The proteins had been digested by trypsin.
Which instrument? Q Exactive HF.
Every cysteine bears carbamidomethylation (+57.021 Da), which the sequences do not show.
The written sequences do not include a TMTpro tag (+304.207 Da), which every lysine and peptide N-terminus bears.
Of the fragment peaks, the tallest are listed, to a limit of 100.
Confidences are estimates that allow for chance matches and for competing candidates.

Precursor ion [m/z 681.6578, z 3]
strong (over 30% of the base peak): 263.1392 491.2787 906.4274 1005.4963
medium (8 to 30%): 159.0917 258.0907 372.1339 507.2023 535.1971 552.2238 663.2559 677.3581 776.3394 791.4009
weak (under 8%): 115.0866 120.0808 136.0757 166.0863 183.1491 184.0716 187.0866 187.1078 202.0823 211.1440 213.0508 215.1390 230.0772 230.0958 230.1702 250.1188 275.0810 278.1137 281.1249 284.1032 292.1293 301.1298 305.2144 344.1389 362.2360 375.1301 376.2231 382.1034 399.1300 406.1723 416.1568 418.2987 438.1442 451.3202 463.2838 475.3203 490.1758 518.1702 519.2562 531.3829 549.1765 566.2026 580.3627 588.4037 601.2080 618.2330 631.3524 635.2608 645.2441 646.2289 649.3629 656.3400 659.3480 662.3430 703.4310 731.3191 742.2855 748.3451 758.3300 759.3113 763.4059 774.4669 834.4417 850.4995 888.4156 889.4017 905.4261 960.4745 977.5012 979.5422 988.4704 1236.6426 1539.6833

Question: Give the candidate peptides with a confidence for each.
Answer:
1. GEWNDVPCNYQLPF (near certain, 99%)

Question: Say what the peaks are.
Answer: 166.0863 y1; 263.1392 y2; 376.2231 y3; 362.2360 b1; 491.2787 b2; 677.3581 b3; 791.4009 b4; 906.4274 b5; 1005.4963 b6; 1539.6833 b10; 659.3480 b3-H2O; 888.4156 b5-H2O; 889.4017 b5-NH3; 988.4704 b6-NH3; 463.2838 a2; 649.3629 a3; 763.4059 a4; 977.5012 a6; 183.1491 int. LP-CO; 202.0823 int. ND-CO; 211.1440 int. LP; 230.0772 int. ND; 230.0958 int. PC-CO; 250.1188 int. NY-CO; 258.0907 int. PC; 275.0810 int. CN; 278.1137 int. NY; 292.1293 int. YQ; 301.1298 int. WN; 372.1339 int. PCN; 406.1723 int. NYQ; 416.1568 int. WND; 438.1442 int. CNY; 519.2562 int. NYQL; 535.1971 int. PCNY; 566.2026 int. CNYQ; 663.2559 int. PCNYQ; 776.3394 int. PCNYQL; 120.0808 F immonium; 136.0757 Y immonium; 159.0917 W immonium; 305.2144 cleaved tag